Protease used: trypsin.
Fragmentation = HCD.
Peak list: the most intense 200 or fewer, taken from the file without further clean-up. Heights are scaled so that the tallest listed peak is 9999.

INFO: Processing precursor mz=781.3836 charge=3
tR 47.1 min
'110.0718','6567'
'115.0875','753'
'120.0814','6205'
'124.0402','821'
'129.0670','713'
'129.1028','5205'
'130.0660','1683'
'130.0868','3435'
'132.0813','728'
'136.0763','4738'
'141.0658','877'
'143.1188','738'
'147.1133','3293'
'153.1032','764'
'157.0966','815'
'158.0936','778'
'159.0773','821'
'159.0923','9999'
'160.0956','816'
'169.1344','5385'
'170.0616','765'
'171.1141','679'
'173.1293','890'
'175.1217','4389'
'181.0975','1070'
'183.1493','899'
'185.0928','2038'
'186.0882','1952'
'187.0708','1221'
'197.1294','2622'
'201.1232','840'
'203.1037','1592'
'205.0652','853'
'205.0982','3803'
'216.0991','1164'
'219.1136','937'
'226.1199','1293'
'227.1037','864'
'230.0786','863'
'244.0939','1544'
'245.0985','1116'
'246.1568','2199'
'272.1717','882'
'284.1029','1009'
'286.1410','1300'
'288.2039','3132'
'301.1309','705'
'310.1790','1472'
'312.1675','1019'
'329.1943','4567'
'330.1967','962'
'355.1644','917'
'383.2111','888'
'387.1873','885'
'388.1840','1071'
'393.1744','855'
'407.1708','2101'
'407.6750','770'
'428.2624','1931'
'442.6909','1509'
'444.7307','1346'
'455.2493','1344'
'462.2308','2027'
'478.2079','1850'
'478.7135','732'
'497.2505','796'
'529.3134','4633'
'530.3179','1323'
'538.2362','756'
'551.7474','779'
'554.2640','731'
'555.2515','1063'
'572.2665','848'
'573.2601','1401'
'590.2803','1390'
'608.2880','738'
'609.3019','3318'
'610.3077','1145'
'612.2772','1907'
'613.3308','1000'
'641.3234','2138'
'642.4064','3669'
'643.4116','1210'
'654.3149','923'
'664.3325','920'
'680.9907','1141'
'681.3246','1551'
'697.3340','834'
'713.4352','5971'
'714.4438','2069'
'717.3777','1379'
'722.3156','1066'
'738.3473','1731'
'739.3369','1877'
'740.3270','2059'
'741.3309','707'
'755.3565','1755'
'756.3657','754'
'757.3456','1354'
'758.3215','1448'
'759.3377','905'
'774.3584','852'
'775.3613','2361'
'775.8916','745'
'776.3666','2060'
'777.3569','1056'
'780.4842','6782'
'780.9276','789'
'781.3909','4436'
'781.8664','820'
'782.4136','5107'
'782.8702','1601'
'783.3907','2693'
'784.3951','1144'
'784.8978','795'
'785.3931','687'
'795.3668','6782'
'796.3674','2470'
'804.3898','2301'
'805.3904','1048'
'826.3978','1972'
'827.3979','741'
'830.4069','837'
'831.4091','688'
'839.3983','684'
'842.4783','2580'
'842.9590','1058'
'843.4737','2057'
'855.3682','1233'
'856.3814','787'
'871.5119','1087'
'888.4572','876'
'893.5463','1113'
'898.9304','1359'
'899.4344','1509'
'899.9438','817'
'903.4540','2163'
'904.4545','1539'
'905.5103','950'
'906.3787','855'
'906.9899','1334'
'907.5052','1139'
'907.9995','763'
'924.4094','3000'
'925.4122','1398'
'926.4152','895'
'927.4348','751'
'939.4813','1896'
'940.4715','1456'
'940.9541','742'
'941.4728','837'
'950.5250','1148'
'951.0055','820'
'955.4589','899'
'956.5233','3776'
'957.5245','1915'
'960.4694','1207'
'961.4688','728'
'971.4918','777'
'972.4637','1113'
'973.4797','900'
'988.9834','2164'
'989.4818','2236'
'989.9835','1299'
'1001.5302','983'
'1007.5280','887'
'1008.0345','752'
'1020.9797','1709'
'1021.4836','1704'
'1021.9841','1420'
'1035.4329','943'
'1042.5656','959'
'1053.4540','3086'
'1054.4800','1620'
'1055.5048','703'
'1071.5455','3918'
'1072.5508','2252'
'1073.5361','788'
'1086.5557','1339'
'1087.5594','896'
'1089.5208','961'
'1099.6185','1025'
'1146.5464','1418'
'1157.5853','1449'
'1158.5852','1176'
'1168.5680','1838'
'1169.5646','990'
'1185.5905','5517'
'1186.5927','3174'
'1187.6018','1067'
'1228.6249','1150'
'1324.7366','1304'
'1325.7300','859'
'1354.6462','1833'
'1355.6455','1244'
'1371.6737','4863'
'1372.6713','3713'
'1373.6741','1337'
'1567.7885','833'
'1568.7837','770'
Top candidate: TTTTNAGQPVWNDNEALTVGPR [almost certain, 99%]
Modified residues: none | Monoisotopic mass: 2341.1299 Da | Precursor error: -0.4 ppm | Matched intensity: 32% | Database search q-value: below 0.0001 | Precursor neutral mass: 2341.129 Da
Assigned peaks:
y1-17: 158.0936
imm(W): 159.0923
imm(W) iso1: 160.0956
y1: 175.1217
b2-18: 185.0928
b2: 203.1037
y2: 272.1717
b3-18: 286.1410
y3-17: 312.1675
y3: 329.1943
y3 iso1: 330.1967
internal PVW: 383.2111
b4-18: 387.1873
internal TTNA: 388.1840
y4: 428.2624
internal PVWN: 497.2505
y5: 529.3134
y5 iso1: 530.3179
b6-18: 572.2665
b6-17: 573.2601
b6: 590.2803
internal PVWND: 612.2772
y7: 713.4352
y7 iso1: 714.4438
b8-18: 757.3456
b8: 775.3613
y14-17(2+): 775.8916
b8 iso1: 776.3666
prec(3+): 781.3909
y8: 842.4783
y17-18(2+): 903.4540
y9: 956.5233
y9 iso1: 957.5245
y18-18(2+): 960.4694
b10: 971.4918
y10: 1071.5455
y10 iso1: 1072.5508
y11-17: 1168.5680
y11-17 iso1: 1169.5646
y11: 1185.5905
y11 iso1: 1186.5927
y11 iso2: 1187.6018
y12-17: 1354.6462
y12-17 iso1: 1355.6455
y12: 1371.6737
y12 iso1: 1372.6713
y12 iso2: 1373.6741
y14: 1567.7885
y14 iso1: 1568.7837
Likely interfering peptide: FGVPM(ox)GYGGPHAAFLATSQEYK [z=3] - y1 147.1133, b2 205.0982, y2 310.1790, y5 654.3149, y6 755.3565, y7 826.3978, y8 939.4813, y9 1086.5557, y10 1157.5853, y11 1228.6249